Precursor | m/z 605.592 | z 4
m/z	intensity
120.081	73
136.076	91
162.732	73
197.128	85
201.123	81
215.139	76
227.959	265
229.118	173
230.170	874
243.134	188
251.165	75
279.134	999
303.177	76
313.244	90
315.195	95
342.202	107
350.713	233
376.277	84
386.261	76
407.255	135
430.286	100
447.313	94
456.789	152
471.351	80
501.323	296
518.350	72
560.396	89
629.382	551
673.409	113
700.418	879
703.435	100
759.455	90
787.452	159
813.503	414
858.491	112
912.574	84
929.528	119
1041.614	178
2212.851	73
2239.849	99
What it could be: {"(tmt)-SIAQALVELEANSDLK(tmt)PY": "90%"}
PTMs: a TMT 6/10/11-plex tag on the N-terminus and a TMT 6/10/11-plex tag on K16; Bonds covered: 8 of 17
Fragment annotation:
- Imm-Y, 136.076
- internal VE-CO, 201.123
- internal EL-CO, 215.139
- internal VE, 229.118
- intact tag, 230.170
- internal EL, 243.134
- y2, 279.134
- internal LVE, 342.202
- b2, 430.286
- internal LK(tmt), 471.351
- b3, 501.323
- b4, 629.382
- internal SDLK(tmt), 673.409
- b5, 700.418
- b6, 813.503
- b7, 912.574
- b8, 1041.614

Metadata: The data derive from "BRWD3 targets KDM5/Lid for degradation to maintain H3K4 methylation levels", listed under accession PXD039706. The sample derives from Drosophila melanogaster. Recorded for this sample: material: embryos; time: 18-24 h after egg laying; extract: anti-HA immunoprecipitation; mixed conditions: BRWD3-HA IP and Oregon-R control IP, 3 replicates each. The digest was prepared with trypsin. Recorded with HCD fragmentation (instrument: Orbitrap Fusion).